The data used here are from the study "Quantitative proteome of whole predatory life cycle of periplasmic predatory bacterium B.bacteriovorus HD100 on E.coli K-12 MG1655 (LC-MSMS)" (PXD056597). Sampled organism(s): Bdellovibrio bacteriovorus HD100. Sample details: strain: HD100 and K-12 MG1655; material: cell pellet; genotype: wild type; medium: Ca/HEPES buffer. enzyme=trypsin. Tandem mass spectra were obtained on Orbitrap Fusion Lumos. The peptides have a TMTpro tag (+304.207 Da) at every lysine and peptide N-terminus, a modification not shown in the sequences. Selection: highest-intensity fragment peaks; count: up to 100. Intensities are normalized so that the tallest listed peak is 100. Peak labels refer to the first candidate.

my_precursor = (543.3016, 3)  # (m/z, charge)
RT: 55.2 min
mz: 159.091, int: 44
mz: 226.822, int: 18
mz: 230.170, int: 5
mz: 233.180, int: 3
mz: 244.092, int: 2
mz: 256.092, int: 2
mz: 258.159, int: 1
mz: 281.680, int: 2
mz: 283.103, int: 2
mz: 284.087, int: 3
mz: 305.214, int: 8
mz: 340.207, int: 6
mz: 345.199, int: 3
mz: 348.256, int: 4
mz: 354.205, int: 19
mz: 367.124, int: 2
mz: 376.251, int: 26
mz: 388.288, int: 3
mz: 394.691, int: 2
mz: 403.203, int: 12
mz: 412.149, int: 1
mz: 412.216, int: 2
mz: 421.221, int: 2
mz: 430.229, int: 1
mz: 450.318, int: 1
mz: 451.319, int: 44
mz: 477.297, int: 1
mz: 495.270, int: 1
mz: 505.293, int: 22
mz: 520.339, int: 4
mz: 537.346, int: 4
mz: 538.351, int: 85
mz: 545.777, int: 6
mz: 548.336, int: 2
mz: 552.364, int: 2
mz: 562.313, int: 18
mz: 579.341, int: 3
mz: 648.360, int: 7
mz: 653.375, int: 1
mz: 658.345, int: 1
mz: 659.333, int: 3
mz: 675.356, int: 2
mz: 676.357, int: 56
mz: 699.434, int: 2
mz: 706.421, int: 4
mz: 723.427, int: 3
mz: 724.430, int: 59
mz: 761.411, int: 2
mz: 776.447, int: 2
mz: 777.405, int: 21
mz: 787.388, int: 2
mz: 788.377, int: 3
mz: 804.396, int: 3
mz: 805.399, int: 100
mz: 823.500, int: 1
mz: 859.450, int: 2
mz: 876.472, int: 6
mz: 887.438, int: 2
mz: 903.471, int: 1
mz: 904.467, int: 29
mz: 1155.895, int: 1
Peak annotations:
  805.399 b5
  538.351 y2
  724.430 y3
  676.357 b4
  451.319 y1
  159.091 imm W
  904.467 b6
  376.251 b1
  505.293 b2
  777.405 a5
  354.205 y3-NH3²⁺
  562.313 b3
  305.214 whole tag
  648.360 a4
  876.472 a6
  706.421 y3-H2O
  520.339 y2-H2O
  348.256 a1
  659.333 b4-NH3
  788.377 b5-NH3
  244.092 int(NE)
  787.388 b5-H2O
  887.438 b6-NH3
  823.500 y4
  658.345 b4-H2O
  477.297 a2
Candidates:
* AEGNEVWSK, probability 0.99
PTMs: only the fixed ones; Calculated mass: 1626.8863 Da; Error: -2.0 ppm; Matched intensity: 84%; Bonds covered: 8 of 8; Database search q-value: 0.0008; Protein match: Uncharacterized protein (Bd2680, Q6MJT8); Residues: 12-20; Protein's organism: Bdellovibrio bacteriovorus; Stretches of unproven order: none